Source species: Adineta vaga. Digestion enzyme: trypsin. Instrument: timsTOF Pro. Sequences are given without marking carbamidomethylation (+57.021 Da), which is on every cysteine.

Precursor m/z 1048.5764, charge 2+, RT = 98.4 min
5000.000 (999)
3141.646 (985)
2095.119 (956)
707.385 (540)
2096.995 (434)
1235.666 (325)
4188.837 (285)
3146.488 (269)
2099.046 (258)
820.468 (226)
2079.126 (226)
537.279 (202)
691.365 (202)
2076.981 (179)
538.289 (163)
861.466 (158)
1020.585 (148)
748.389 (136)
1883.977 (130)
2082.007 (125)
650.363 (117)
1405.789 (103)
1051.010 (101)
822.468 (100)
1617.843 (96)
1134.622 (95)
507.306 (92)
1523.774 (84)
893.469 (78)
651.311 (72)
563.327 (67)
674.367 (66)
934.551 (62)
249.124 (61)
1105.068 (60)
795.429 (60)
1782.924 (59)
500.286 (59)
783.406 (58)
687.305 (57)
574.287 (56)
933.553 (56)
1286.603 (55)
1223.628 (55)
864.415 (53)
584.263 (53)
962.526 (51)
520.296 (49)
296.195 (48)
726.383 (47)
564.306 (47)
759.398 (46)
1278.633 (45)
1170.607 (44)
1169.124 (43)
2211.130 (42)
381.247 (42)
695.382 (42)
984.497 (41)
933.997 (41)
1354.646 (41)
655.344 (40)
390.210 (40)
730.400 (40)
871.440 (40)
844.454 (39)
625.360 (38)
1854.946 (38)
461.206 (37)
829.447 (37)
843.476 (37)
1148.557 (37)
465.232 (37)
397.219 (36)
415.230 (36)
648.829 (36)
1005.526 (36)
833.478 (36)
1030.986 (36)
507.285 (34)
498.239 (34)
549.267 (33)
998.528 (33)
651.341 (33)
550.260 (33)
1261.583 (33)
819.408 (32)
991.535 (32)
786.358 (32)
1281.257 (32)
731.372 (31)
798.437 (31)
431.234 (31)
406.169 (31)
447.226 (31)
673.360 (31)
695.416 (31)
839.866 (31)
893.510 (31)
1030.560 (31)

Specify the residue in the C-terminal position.
The residue is arginine (R).

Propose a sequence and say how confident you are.
LVTFTEGITNSILGLFNTR
Certainty: confident

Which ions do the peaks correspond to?
y(3): 390.210
y(4): 537.279
y(5): 650.363
y(6): 707.385
y(7): 820.468
y(8): 933.553
y(9): 1020.585
y(10): 1134.622
y(11): 1235.666
y(13): 1405.789
y(16): 1782.924
y(17): 1883.977
b(6): 691.365
b(7): 748.389
b(8): 861.466
b(9): 962.526
y(14)-NH3²⁺: 759.398
y(15)-H2O: 1617.843
y(17)-NH3²⁺: 933.997
b(3)-H2O: 296.195
b(6)-H2O: 673.360
a(8): 833.478
y(8) isotope: 934.551

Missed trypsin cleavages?
None were missed.